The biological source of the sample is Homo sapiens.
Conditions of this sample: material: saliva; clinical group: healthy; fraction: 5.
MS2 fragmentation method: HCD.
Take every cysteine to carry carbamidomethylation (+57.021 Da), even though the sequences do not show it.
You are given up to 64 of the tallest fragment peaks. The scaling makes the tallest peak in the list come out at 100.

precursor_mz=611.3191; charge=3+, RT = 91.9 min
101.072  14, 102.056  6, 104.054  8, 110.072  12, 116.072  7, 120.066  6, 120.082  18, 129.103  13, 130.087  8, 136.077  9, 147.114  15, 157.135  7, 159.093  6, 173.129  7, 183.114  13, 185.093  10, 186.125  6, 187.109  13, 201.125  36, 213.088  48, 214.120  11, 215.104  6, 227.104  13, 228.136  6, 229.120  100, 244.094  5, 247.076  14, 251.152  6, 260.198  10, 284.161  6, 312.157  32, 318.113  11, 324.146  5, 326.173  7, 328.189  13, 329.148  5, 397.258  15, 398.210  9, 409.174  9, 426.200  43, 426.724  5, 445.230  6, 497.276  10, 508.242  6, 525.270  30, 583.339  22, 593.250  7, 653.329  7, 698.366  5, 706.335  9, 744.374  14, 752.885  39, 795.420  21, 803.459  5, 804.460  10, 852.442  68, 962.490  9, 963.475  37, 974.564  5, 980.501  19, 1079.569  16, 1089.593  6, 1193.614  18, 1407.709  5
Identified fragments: 147.114 y1 +K; 260.198 y2 +L; 397.258 y3 +H; 583.339 y4 +W; 698.366 y5 +D; 795.420 y6 +P; 398.210 y6^2; 426.724 y7^2 +G; 1079.569 y9 +VQ; 1193.614 y10 +N; 1407.709 y12 +DV; 752.885 y13^2 +P; 229.120 b2 +ID; 328.189 b3 +V; 980.501 b9; 129.103 y1-18; 130.087 y1-17; 744.374 y13-17^2; 963.475 b9-17; 201.125 a2; 185.093 internal PD-28; 186.125 internal VN-28; 187.109 internal DV-28; 213.088 internal PD; 214.120 internal VN; 215.104 internal DV; 228.136 internal VQ; 251.152 internal HL; 312.157 internal DVP; 324.146 internal WH; 329.148 internal DVN; 426.200 internal PDVN; 525.270 internal PDVNV; 653.329 internal PDVNVQ; 101.072 Imm-Q; 110.072 Imm-H; 159.093 Imm-W
Putative IDs: {"IDVPDVNVQGPDWHLK": "firm"}
PTMs: none
Precursor error: +4.9 ppm
Precursor neutral mass: 1830.935 Da